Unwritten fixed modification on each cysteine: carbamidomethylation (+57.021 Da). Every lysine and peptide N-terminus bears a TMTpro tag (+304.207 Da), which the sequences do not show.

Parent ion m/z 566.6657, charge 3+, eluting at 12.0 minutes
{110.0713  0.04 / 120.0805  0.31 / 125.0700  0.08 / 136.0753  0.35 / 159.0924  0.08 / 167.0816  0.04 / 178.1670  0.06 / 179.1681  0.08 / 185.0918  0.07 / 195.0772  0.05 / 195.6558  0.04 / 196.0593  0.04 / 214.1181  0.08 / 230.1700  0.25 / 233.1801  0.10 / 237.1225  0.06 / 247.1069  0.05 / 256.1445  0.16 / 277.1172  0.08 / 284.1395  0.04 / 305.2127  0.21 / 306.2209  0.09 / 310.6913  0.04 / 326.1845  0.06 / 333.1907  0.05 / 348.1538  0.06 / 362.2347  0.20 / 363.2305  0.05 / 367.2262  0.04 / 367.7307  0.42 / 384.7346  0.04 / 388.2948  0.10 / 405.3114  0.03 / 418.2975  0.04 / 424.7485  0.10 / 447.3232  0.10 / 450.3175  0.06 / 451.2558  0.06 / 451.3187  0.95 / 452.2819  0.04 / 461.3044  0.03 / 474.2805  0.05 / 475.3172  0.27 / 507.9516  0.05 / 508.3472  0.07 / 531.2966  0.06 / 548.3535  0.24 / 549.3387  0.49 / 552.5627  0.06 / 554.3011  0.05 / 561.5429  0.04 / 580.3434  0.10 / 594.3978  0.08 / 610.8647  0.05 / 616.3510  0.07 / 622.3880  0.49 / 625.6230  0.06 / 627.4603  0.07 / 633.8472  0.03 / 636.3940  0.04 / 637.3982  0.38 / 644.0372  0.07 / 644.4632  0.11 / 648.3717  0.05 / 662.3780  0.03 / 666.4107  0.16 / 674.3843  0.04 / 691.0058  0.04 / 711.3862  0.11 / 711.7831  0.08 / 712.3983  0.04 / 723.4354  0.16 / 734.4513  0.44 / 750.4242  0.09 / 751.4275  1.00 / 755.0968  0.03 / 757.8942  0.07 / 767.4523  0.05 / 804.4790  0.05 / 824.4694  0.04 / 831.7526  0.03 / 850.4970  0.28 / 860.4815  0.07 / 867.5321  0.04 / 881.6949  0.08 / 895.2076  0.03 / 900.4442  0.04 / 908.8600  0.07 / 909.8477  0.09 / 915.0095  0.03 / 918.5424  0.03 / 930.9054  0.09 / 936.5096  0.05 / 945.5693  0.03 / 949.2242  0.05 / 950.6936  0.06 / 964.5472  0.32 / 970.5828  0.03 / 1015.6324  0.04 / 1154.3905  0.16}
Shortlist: {"GLFEVNPWK": "99%"}
Explained intensity: 53%; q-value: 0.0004; Source protein: Adipocyte plasma membrane-associated protein (APMAP, Q9HDC9); Taxon: Homo sapiens; Residues whose order the peaks leave open: none
Identified fragments: y1 +K = 451.3187, y2 +W = 637.3982, y3 +P = 734.4513, y3^2+ = 367.7307, y4^2+ +N = 424.7485, y5^2+ +V = 474.2805, b1 +G = 362.2347, b2 +L = 475.3172, b3 +F = 622.3880, b4 +E = 751.4275, b5 +V = 850.4970, b6 +N = 964.5472, y2-NH3^2+ = 310.6913, a2 = 447.3232, a3 = 594.3978, a4 = 723.4354, int. VN = 214.1181, int. PW-CO = 256.1445, int. FE = 277.1172, int. PW = 284.1395, imm F = 120.0805, imm W = 159.0924, tag ion = 305.2127

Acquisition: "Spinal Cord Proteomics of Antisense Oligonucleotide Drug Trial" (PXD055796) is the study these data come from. The biological material was derived from Homo sapiens. Experimental condition: run type: fraction series; material: spinal cord tissue; extract: high-pH reversed-phase peptide fraction; fraction: 28. The proteins had been digested by trypsin. MS2 spectra: HCD, acquired on Orbitrap Astral.